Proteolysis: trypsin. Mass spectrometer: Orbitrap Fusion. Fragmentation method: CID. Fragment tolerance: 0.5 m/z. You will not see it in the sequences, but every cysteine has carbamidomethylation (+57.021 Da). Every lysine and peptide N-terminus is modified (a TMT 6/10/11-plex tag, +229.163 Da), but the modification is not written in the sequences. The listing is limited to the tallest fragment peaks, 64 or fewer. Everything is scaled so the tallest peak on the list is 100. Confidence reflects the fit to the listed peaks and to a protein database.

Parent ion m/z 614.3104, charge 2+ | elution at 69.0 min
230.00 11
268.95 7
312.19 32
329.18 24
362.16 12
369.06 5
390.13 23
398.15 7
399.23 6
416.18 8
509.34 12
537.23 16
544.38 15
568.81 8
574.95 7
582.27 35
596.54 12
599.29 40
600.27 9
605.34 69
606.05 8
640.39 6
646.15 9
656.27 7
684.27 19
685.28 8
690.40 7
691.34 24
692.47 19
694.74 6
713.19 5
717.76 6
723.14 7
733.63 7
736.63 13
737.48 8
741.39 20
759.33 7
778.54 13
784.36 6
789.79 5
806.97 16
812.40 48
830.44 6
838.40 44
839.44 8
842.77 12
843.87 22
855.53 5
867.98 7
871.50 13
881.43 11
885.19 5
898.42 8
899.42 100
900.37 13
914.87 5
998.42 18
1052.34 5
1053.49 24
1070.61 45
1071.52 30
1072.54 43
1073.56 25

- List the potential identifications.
  CFFGASPGR - 0.99

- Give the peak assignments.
  899.42 -> b6, 605.34 -> precursor-H2O^2, 812.40 -> b5, 838.40 -> y8, 312.19 -> y3-NH3, 1053.49 -> b8, 329.18 -> y3, 691.34 -> y7, 390.13 -> b1, 741.39 -> b4, 684.27 -> b3, 537.23 -> b2, 544.38 -> y6, 900.37 -> b6 13C, 509.34 -> a2, 362.16 -> a1, 881.43 -> b6-H2O, 839.44 -> y8 13C, 685.28 -> b3 13C, 416.18 -> y4, 656.27 -> a3, 398.15 -> y4-H2O, 784.36 -> a5

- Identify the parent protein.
  Protein kinase C gamma type (PRKCG, P05129), residues 337 to 345.

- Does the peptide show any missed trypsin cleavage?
  None.